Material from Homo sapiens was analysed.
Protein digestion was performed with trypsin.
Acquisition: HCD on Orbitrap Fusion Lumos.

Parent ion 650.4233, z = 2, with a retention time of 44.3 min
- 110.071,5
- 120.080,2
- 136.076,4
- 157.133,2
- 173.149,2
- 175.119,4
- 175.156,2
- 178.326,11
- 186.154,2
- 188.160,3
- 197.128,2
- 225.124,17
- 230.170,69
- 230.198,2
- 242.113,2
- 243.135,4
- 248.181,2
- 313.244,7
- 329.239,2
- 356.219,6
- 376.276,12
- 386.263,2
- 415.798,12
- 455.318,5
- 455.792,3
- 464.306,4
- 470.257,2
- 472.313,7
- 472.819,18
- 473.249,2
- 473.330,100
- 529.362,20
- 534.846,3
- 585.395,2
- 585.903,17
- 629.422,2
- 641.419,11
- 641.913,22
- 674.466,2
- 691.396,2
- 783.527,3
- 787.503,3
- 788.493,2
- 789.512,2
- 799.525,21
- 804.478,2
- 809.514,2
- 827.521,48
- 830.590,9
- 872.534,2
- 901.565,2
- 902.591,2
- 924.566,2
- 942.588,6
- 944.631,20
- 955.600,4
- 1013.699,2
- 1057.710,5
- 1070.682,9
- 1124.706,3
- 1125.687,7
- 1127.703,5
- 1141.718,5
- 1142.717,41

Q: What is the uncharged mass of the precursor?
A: Neutral mass = 2 × (m/z − 1.00728) = 1298.832 Da.

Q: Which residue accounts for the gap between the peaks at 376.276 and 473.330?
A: The match is proline (P): gap 97.054, residue mass 97.053.

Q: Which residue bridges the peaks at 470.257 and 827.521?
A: Subtraction gives 357.264, which matches the residue mass of lysine (K) with a TMT 6/10/11-plex tag (357.258).

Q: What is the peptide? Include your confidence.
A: (ac)-SLLNK(tmt)PK(tmt)
Confidence in the match: confident

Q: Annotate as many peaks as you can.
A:
  473.330 y2
  230.170 intact tag
  827.521 b5
  641.913 prec-NH3++
  799.525 a5
  529.362 y5++
  944.631 y4
  472.819 y4++
  225.124 b2-H2O
  585.903 y6++
  376.276 y1
  641.419 prec-H2O++
  830.590 y3
  472.313 internal NK(tmt)
  356.219 b3
  455.318 y2-H2O
  1057.710 y5
  243.135 b2
  464.306 y4-NH3++
  470.257 b4
  924.566 b6
  585.395 internal LNK(tmt)
  809.514 b5-H2O

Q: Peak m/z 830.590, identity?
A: You are looking at y3 at m/z 830.590, which corresponds to the last 3 residues (KPK), charge 1+.